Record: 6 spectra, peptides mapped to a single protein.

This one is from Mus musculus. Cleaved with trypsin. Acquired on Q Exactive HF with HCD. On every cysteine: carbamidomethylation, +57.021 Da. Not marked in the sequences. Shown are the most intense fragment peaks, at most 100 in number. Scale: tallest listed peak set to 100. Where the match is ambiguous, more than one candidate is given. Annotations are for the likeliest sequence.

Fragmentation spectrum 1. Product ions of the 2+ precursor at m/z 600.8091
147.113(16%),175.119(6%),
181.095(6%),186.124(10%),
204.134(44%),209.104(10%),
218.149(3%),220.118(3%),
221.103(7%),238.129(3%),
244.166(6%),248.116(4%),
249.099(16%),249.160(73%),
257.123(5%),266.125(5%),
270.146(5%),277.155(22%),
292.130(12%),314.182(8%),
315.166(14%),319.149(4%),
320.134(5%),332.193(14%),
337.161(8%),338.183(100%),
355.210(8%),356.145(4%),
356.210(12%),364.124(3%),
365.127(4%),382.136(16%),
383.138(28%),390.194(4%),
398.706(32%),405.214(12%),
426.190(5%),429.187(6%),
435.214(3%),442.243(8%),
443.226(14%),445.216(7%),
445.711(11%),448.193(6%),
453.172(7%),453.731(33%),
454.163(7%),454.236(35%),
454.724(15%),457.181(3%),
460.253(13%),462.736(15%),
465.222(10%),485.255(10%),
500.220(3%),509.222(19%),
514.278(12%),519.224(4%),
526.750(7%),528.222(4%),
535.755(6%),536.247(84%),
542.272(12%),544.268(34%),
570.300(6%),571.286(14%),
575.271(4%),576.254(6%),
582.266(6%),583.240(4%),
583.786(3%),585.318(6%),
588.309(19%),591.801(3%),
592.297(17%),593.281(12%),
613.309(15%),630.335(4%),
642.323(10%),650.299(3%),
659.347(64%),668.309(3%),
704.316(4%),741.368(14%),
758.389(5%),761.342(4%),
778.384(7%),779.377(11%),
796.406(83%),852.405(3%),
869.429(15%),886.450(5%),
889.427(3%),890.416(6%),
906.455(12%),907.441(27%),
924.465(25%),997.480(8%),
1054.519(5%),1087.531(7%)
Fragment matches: y1 +K 147.113, y2 +G 204.134, y3 +Q 332.193, y4 +Q 460.253, y5 +Q 588.309, y6 +A 659.347, y7 +H 796.406, y7(2+) 398.706, y8 +Q 924.465, y8(2+) 462.736, y9 +Y 1087.531, y9(2+) 544.268, b2 +LY 277.155, b3 +Q 405.214, b4 +H 542.272, b5 +A 613.309, b6 +Q 741.368, b7 +Q 869.429, b7(2+) 435.214, b8 +Q 997.480, y2-H2O 186.124, y3-H2O 314.182, y3-NH3 315.166, y4-H2O 442.243, y4-NH3 443.226, y5-NH3 571.286, y6-NH3 642.323, y7-NH3 779.377, y7-NH3(2+) 390.194, y8-NH3 907.441, y9-NH3(2+) 535.755, b7-NH3 852.405, a2 249.160, a4 514.278, a5 585.318, p-H2O(2+) 591.801, p-NH3(2+) 592.297, HA internal 209.104, QH-CO internal 238.129, QQ internal 257.123, QH internal 266.125, YQ internal 292.130, QHA internal 337.161, YQH internal 429.187, QHAQ internal 465.222
Best candidate: LYQHAQQQGK, 99%

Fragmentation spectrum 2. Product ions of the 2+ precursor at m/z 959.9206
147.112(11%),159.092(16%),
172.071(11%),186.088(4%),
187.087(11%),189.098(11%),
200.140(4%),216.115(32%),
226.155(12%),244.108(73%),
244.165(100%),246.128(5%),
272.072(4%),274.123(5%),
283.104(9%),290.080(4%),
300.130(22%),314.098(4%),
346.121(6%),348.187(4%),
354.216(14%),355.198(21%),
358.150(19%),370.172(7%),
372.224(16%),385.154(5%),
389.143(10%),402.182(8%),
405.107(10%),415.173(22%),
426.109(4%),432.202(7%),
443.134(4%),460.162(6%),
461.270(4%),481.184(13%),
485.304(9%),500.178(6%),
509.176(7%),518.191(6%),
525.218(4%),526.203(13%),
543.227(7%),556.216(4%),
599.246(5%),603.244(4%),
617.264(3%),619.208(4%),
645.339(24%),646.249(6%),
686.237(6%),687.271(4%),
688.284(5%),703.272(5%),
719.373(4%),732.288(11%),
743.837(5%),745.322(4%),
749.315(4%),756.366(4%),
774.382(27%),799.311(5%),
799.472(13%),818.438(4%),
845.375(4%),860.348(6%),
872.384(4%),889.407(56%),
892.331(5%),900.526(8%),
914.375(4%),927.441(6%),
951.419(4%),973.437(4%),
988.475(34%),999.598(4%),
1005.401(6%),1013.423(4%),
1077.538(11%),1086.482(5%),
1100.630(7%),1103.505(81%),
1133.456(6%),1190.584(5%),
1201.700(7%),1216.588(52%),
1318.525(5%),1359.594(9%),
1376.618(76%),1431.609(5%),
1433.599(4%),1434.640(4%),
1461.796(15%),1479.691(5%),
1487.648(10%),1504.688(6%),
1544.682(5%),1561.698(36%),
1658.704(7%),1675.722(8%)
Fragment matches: y1 +K 147.112, y2 +P 244.165, y3 +Q 372.224, y4 +L 485.304, y5 +C 645.339, y6 +E 774.382, y7 +D 889.407, y8 +V 988.475, y9 +D 1103.505, y10 +L 1216.588, y11 +C 1376.618, y12 +Q 1504.688, y13 +G 1561.698, b2 +GW 244.108, b3 +N 358.150, b4 +G 415.173, b5 +Q 543.227, y2-H2O 226.155, y3-H2O 354.216, y3-NH3 355.198, y6-H2O 756.366, y7-NH3 872.384, y9-NH3 1086.482, y11-NH3 1359.594, y12-NH3 1487.648, y12-H2O(2+) 743.837, y13-NH3 1544.682, y14-NH3 1658.704, b5-H2O 525.218, b5-NH3 526.203, b6-NH3 686.237, b9-NH3 1013.423, a2 216.115, p-NH3(2+) 951.419, NG internal 172.071, GQ internal 186.088, CL-CO internal 246.128, EC-H2O internal 272.072, CL internal 274.123, EC internal 290.080, NGQ internal 300.130, GQC internal 346.121, QCL internal 402.182, DEC internal 405.107, NGQC internal 460.162, DECL internal 518.191, imm. W 159.092
Best candidate: GWNGQCLDVDECLQPK, 99%

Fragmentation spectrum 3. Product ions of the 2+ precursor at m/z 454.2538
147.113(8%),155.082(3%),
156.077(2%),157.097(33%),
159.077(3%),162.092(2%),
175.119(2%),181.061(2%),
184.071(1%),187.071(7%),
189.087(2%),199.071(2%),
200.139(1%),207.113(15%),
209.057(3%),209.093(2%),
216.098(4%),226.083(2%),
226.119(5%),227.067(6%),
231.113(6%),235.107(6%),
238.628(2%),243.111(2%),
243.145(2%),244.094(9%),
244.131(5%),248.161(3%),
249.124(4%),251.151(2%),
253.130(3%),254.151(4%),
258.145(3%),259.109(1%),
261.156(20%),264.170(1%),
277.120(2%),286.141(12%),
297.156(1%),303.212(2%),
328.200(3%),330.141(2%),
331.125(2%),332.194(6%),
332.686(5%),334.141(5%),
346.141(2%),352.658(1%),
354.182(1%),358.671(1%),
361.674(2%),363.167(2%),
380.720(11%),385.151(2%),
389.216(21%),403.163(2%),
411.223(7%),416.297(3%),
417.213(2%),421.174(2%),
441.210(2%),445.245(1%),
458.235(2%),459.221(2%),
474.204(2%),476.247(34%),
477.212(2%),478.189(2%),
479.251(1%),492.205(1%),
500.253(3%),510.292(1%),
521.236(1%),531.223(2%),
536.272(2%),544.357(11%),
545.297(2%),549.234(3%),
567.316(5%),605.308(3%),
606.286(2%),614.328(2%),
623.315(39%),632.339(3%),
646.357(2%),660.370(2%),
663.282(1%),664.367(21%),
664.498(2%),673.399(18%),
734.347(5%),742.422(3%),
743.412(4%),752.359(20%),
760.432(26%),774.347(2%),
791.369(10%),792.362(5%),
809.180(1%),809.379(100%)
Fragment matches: y1 +K 147.113, y2 +R 303.212, y3 +L 416.297, y4 +Q 544.357, y5 +E 673.399, y6 +S 760.432, y6(2+) 380.720, b2 +FS 235.107, b4 +EQ 492.205, y4-NH3(2+) 264.170, y5-H2O(2+) 328.200, y6-H2O 742.422, b3-H2O 346.141, a2 207.113, p-H2O(2+) 445.245
Best candidate: FSEQLRK, 99%
Another precursor seems to contribute: VGEFSGANK/2 at m/z 454.73, with b2 157.097, y2 261.156, b3 286.141, y3 332.194, y4 389.216, y5 476.247, y6 623.315, y7 752.359, y8 809.379

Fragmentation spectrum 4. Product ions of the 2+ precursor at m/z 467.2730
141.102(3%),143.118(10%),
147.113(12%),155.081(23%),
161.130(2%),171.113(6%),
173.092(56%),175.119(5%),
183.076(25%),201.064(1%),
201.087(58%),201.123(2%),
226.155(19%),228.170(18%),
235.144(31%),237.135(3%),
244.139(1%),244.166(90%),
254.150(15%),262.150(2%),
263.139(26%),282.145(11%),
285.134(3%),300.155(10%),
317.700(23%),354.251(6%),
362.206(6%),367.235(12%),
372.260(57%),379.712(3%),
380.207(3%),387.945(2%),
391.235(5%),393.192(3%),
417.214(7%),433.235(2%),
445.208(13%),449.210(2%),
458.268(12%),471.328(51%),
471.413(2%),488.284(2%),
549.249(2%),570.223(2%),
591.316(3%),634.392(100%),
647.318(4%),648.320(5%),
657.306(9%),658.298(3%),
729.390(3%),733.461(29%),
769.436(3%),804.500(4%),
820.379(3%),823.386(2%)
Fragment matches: y1 +K 147.113, y2 +P 244.166, y3 +K 372.260, y4 +V 471.328, y5 +Y 634.392, y5(2+) 317.700, y6 +V 733.461, y6(2+) 367.235, y7 +A 804.500, b2 +EA 201.087, b3 +V 300.155, y2-H2O 226.155, y3-H2O 354.251, b2-H2O 183.076, b3-H2O 282.145, b4-H2O 445.208, a2 173.092, p-H2O(2+) 458.268, AV-CO internal 143.118, AV internal 171.113, VK internal 228.170, VY-CO internal 235.144, VY internal 263.139, VYV internal 362.206, YVK internal 391.235, YVKP internal 488.284
Best candidate: EAVYVKPK, 99%

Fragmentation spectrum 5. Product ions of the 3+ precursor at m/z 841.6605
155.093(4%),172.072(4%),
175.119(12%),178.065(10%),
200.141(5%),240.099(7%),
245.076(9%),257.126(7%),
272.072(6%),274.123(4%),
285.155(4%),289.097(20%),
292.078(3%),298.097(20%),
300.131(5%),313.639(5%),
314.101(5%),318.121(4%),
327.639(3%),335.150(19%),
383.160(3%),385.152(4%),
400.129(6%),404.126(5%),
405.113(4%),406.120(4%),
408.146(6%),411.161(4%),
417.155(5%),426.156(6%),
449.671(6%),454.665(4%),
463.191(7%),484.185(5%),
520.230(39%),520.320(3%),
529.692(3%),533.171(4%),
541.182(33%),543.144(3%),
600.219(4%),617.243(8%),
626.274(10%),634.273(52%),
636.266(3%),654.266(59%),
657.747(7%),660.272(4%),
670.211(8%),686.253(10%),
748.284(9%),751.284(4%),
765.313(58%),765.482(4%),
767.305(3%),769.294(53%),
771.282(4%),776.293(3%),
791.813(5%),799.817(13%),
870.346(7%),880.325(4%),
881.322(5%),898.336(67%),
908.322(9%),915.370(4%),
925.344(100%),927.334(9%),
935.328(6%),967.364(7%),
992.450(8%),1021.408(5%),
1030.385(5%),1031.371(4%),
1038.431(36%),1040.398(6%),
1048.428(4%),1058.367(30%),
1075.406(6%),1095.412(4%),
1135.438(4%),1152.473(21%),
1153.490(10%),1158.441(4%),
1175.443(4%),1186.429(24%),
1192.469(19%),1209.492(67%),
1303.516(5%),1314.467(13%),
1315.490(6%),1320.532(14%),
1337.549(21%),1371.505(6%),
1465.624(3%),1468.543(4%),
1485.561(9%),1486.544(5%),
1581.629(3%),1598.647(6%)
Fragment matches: y1 +R 175.119, y2 +C 335.150, y4 +GQ 520.230, y5 +N 634.273, y6 +M 765.313, y6(2+) 383.160, y7 +C 925.344, y8 +L 1038.431, y9 +N 1152.473, y10 +G 1209.492, y11 +Q 1337.549, b2 +HC 298.097, b3 +Q 426.156, b4 +D 541.182, b5 +I 654.266, b5(2+) 327.639, b6 +D 769.294, b6(2+) 385.152, b7 +E 898.336, b7(2+) 449.671, b8 +C 1058.367, b8(2+) 529.692, b9 +Q 1186.429, b10(2+) +Q 657.747, b11 +G 1371.505, b11(2+) 686.253, b12 +N 1485.561, b13 +L 1598.647, b13(2+) 799.817, y2-NH3 318.121, y5-NH3 617.243, y6-NH3 748.284, y7-NH3 908.322, y7-NH3(2+) 454.665, y8-NH3 1021.408, y9-NH3 1135.438, y10-NH3 1192.469, y11-NH3 1320.532, b3-H2O 408.146, b6-H2O 751.284, b7-H2O 880.325, a5 626.274, a7 870.346, GN internal 172.072, DE internal 245.076, QQ internal 257.126, LC internal 274.123, GNL internal 285.155, CQ internal 289.097, CM internal 292.078, QGN internal 300.131, CQD internal 404.126, CMN internal 406.120, CQQ internal 417.155, b7-H2O isotope 881.322
Best candidate: HCQDIDECQQGNLCMNGQCR, 99%

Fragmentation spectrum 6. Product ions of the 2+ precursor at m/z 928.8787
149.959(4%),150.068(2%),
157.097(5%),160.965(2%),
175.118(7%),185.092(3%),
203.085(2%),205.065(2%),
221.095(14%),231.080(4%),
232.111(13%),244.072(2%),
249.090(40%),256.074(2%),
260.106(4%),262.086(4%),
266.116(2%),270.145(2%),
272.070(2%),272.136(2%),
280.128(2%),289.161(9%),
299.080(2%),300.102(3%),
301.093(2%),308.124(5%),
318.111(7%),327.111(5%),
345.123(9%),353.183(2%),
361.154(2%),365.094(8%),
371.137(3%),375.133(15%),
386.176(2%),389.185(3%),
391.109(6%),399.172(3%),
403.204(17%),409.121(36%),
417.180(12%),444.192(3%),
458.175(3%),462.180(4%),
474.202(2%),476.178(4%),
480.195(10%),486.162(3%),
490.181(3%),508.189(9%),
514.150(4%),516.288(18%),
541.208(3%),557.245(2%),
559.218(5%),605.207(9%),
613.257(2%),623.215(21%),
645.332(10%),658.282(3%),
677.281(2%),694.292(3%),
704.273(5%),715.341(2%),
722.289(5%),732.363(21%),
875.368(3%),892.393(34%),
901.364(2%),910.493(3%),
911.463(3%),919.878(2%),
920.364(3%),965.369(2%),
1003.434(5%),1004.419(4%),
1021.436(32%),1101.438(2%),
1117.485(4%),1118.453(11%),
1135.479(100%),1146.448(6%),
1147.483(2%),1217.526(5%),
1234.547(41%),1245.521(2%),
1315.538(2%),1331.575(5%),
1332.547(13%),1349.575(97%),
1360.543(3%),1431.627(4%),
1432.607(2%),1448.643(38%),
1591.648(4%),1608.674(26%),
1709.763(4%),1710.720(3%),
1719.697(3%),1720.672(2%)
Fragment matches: y1 +R 175.118, y2 +N 289.161, y3 +N 403.204, y4 +L 516.288, y5 +E 645.332, y6 +S 732.363, y7 +C 892.393, y8 +E 1021.436, y9 +N 1135.479, y10 +V 1234.547, y11 +D 1349.575, y12 +V 1448.643, y13 +C 1608.674, b2 +M[+15.9949]T 249.090, b3 +C 409.121, b4 +V 508.189, b5 +D 623.215, b6 +V 722.289, b8 +NE 965.369, y2-NH3 272.136, y3-NH3 386.176, y6-NH3 715.341, y7-NH3 875.368, y8-H2O 1003.434, y8-NH3 1004.419, y9-NH3 1118.453, y10-NH3 1217.526, y11-H2O 1331.575, y11-NH3 1332.547, y12-NH3 1431.627, y13-NH3 1591.648, b2-CH4SO 185.092, b2-H2O 231.080, b3-CH4SO 345.123, b3-H2O 391.109, b4-CH4SO 444.192, b4-H2O 490.181, b5-CH4SO 559.218, b5-H2O 605.207, b6-CH4SO 658.282, b6-H2O 704.273, a2 221.095, a4 480.195, a6 694.292, p-H2O(2+) 919.878, p-NH3(2+) 920.364, CV-CO internal 232.111, CV internal 260.106, TC internal 262.086, TCV internal 361.154, CVD internal 375.133, CVDV internal 474.202, TCVD internal 476.178
Best candidate: M[+15.9949]TCVDVNECSELNNR, 99%

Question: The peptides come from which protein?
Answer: Latent-transforming growth factor beta-binding protein 1 (Ltbp1, Q8CG19).